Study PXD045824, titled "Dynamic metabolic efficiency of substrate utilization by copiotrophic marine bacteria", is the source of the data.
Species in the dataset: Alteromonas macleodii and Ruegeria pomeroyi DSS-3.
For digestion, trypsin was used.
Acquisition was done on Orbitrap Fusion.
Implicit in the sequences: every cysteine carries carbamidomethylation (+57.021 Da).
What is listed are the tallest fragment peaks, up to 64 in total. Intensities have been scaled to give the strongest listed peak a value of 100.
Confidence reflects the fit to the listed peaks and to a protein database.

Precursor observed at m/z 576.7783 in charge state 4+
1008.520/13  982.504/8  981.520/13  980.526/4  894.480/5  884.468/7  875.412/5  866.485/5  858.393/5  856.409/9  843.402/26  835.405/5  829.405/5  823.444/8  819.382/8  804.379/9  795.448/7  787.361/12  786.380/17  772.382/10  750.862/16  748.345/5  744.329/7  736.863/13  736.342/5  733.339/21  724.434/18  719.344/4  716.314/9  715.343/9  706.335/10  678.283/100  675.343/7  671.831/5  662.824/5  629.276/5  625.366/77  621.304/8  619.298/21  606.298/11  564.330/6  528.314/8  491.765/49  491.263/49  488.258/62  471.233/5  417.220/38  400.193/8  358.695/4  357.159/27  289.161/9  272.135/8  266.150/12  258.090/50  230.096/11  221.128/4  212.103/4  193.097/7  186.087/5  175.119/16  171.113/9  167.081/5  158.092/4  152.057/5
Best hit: GYGERDPRVPNTSAANMAQNR, very high, 99%
Modifications: none | Formula: C93H150N34O33S | Intensity explained: 46% | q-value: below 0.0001 | From protein: OmpA family protein (SPOA0004, Q5LLK5) | Taxon: Ruegeria pomeroyi | Measured neutral mass: 2303.084 Da | Order not fixed by the main ion series: G1-D6, P7-N11
Peak annotations: 175.12: y1 +R; 289.16: y2 +N; 417.22: y3 +Q; 488.26: y4 +A; 619.30: y5 +M; 733.34: y6 +N; 804.38: y7 +A; 875.41: y8 +A; 678.28: b6; 621.30: b11^2; 671.83: b12^2 +T; 715.34: b13^2 +S; 750.86: b14^2 +A; 786.38: b15^2 +A; 843.40: b16^2 +N; 158.09: y1-17; 272.14: y2-17; 400.19: y3-17; 471.23: y4-17; 716.31: y6-17; 858.39: y8-17; 662.82: b12-18^2; 706.34: b13-18^2; 193.10: a2; 186.09: int AN; 212.10: int PN
Probably co-isolated: AVPCVPPGQVK, 2+, precursor 576.31. Ions: 171.11: b2; 528.31: y5; 625.37: y6; 724.43: y7; 884.47: y8; 981.52: y9